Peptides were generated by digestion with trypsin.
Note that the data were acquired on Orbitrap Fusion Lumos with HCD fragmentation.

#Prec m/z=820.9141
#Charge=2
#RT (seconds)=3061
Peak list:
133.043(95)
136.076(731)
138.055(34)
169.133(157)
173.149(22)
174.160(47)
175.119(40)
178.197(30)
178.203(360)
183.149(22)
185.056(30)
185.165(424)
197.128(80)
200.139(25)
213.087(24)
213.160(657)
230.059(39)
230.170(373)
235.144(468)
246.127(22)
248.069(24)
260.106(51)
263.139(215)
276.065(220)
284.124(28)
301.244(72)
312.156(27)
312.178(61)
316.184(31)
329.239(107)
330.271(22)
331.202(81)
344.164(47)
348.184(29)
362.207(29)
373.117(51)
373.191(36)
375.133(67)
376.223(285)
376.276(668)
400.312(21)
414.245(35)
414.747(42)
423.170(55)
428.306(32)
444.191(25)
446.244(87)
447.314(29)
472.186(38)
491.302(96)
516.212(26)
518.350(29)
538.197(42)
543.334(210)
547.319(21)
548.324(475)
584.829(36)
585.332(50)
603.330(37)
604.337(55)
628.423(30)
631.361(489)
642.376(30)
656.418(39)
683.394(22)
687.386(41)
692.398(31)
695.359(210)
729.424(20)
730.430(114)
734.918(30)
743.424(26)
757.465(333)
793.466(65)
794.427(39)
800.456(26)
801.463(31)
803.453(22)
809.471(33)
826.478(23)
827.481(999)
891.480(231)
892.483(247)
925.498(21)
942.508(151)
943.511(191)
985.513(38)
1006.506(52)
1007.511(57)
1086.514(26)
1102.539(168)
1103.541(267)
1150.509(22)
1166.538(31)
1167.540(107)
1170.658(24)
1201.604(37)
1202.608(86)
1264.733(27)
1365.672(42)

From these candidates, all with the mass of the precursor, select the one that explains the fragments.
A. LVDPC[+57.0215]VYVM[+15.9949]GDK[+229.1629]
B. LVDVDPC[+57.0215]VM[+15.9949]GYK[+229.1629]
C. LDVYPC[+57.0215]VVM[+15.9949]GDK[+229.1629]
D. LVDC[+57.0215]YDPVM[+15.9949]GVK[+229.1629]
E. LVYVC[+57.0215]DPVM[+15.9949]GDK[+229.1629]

E, LVYVC[+57.0215]DPVM[+15.9949]GDK[+229.1629]. b and y ions with a match: 7 for A, 2 for B, 6 for C, 2 for D and 11 for E.

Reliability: high, 99%
Peaks accounted for:
m/z 133.04: C(cam) immonium
m/z 136.08: Y immonium
m/z 185.17: a2
m/z 213.16: b2
m/z 230.17: intact tag
m/z 312.16: int. DPV
m/z 344.16: int. PVM[+15.9949]
m/z 362.21: int. VYV
m/z 373.12: int. C[+57.0215]DP
m/z 375.13: int. VC[+57.0215]D
m/z 376.22: b3
m/z 376.28: y1
m/z 414.25: y6-64(2+)
m/z 423.17: int. YVC[+57.0215]
m/z 446.24: y6(2+)
m/z 472.19: int. VC[+57.0215]DP
m/z 491.30: y2
m/z 516.21: int. PVM[+15.9949]GD
m/z 538.20: int. YVC[+57.0215]D
m/z 548.32: y3
m/z 631.36: y4-64
m/z 695.36: y4
m/z 730.43: y5-64
m/z 794.43: y5
m/z 827.48: y6-64
m/z 891.48: y6
m/z 892.48: y6 M+1
m/z 942.51: y7-64
m/z 1006.51: y7
m/z 1007.51: y7 M+1
m/z 1102.54: y8-64
m/z 1166.54: y8
m/z 1201.60: y9-64